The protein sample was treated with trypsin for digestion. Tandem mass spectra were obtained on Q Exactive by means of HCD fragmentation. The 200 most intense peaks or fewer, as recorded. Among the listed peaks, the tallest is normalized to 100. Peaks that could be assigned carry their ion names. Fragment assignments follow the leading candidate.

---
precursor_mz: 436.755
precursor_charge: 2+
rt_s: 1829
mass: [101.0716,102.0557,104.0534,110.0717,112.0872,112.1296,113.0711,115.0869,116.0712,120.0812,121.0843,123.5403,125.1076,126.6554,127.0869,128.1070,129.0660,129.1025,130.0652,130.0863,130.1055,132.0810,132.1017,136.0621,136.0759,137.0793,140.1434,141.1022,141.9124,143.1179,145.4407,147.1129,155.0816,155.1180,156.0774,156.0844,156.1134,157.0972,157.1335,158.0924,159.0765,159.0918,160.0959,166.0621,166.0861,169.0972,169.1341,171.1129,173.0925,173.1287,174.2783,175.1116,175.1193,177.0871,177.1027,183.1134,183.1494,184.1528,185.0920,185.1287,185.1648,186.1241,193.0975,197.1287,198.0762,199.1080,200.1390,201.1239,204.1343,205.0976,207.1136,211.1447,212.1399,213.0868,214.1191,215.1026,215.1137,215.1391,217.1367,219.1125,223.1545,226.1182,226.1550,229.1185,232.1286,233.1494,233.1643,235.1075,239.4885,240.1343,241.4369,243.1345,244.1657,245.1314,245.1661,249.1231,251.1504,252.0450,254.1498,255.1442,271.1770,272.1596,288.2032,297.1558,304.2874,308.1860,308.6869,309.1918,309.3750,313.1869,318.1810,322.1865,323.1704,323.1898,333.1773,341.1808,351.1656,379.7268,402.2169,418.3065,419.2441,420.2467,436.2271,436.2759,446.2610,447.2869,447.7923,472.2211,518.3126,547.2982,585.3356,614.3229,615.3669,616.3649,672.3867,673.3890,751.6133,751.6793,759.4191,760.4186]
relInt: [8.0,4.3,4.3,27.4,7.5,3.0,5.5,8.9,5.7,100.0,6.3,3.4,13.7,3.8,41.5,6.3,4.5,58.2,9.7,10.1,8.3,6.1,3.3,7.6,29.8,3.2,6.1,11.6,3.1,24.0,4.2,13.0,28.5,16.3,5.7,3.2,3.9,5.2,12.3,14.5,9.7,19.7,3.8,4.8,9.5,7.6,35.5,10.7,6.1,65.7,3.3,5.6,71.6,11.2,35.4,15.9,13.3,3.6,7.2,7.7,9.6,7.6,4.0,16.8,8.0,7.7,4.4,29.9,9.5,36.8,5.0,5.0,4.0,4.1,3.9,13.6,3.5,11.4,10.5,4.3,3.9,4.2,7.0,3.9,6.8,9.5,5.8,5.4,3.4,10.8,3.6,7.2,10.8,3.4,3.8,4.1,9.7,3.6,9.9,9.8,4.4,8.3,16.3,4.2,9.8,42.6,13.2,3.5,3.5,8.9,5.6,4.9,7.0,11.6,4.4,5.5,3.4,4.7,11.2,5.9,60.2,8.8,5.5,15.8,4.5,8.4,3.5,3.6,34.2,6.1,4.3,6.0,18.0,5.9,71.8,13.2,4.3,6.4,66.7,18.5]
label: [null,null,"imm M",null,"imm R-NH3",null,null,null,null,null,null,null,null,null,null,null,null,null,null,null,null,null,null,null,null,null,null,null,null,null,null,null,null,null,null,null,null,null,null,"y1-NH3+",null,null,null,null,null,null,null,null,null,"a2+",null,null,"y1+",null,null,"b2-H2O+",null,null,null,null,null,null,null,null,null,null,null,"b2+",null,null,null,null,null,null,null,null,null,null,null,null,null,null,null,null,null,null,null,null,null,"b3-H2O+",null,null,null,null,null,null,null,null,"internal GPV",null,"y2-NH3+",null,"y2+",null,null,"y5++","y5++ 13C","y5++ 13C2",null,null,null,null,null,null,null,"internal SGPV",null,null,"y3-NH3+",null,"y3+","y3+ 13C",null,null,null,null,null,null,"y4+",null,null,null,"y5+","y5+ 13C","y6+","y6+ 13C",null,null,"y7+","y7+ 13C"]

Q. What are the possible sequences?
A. LSGPVMIR
Estimated confidence: 0.99